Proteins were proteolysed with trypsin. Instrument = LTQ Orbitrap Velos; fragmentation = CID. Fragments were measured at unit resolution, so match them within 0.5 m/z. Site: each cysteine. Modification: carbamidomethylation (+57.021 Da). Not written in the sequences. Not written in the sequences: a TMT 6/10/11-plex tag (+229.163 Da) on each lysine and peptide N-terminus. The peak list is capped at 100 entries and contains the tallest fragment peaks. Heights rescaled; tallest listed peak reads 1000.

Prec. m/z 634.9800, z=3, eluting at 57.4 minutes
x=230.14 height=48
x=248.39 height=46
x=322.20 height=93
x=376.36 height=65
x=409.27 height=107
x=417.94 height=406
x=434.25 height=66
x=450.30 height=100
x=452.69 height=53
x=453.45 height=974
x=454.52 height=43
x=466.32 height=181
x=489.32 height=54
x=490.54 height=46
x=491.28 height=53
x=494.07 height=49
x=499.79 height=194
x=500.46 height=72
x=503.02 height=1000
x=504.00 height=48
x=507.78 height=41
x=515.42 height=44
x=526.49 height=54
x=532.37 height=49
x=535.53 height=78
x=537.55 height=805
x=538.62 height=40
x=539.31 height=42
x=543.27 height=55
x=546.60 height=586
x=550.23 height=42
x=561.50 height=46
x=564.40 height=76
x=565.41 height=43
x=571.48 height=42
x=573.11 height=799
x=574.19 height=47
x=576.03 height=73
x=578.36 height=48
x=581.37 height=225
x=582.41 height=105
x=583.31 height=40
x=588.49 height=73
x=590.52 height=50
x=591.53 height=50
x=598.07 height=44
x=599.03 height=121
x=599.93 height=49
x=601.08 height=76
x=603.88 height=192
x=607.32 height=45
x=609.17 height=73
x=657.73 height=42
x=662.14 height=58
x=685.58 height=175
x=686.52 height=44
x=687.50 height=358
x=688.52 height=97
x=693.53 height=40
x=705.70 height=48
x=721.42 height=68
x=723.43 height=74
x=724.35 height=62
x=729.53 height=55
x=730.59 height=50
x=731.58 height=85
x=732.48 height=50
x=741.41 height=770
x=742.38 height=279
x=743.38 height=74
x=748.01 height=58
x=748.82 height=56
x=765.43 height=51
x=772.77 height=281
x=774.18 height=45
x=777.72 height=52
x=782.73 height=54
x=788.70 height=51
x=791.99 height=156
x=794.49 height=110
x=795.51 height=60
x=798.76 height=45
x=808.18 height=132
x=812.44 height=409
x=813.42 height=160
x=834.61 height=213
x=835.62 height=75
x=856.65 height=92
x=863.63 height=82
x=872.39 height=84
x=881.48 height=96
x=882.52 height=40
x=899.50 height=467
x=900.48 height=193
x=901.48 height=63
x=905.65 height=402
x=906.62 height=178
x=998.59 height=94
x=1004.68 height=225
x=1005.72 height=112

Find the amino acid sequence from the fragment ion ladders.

The precursor's neutral mass is 1901.918 Da, given m/z 634.9800 and charge 3+.

y series (read from the C-terminus; start 19.018, water plus a proton):
y2 322.20: +303.18 = possibly F + R, or M(+15.99) + R (order not shown)
y3 409.27: +87.07 = S
y4 466.32: +57.05 = G
y5 581.37: +115.05 = D
y6 741.41: +160.04 = C(+57.02)
y7 812.44: +71.03 = A
y8 899.50: +87.06 = S
y9 998.59: +99.09 = V
Delta (MH+ - last y): 904.34 = a gap that this step does not resolve

From a start of one proton (1.007), the b ions read from the N-terminal end:
b ion 588.49: +587.48 = a gap that this step does not resolve
b ion 687.50: +99.01 = V
b ion 834.61: +147.11 = F
b ion 905.65: +71.04 = A
b ion 1004.68: +99.03 = V

These singly charged ions give only part of the sequence: (587.48 Da)VFAVSACDGS(303.18 Da).

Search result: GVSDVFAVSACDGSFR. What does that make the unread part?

587.48: (tmt)-GVSD, 587.312 by calculation
303.18: FR, 303.170 by calculation
Total: 1901.914 Da calculated, 1901.918 Da from the precursor.

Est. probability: 0.99
What each peak is:
mz,ion
322.20,y2
409.27,y3
466.32,y4
581.37,y5
741.41,y6
812.44,y7
899.50,y8
450.30,y8^2+
998.59,y9
499.79,y9^2+
588.49,b4
687.50,b5
834.61,b6
417.94,b6^2+
905.65,b7
453.45,b7^2+
1004.68,b8
503.02,b8^2+
546.60,b9^2+
723.43,y6-H2O
794.49,y7-H2O
881.48,y8-H2O
537.55,b9-H2O^2+
573.11,b10-H2O^2+
582.41,y5 iso1
688.52,b5 iso1
742.38,y6 iso1
795.51,y7-H2O iso1
813.42,y7 iso1
835.62,b6 iso1
882.52,y8-H2O iso1
900.48,y8 iso1
906.62,b7 iso1
1005.72,b8 iso1